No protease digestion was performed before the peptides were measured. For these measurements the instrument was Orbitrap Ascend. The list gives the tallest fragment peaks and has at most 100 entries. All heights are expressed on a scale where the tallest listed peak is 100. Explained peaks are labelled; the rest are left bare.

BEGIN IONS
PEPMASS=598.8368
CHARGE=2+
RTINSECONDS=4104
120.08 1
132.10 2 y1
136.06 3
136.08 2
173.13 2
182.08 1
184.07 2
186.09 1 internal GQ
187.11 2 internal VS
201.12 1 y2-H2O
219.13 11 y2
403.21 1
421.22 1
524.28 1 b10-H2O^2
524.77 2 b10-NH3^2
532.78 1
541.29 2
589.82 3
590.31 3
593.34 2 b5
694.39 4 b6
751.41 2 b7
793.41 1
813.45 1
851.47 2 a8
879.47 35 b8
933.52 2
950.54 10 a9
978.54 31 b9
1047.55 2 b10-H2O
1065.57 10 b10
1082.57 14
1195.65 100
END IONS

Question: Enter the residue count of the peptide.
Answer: It has 11 residues.

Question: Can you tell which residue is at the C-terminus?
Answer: L/I, that is, leucine or isoleucine.

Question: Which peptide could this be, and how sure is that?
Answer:
1. RPPEITGQVSL (prob. 99%)

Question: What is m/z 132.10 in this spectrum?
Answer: Peak m/z 132.10 -> y1: the last residue (L), charge 1+.

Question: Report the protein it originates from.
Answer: Apoptosis-stimulating of p53 protein 2 (TP53BP2, Q13625), residues 890 to 900.

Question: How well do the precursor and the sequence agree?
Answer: Taking 598.8353 as the calculated m/z, the error equals +2.5 ppm.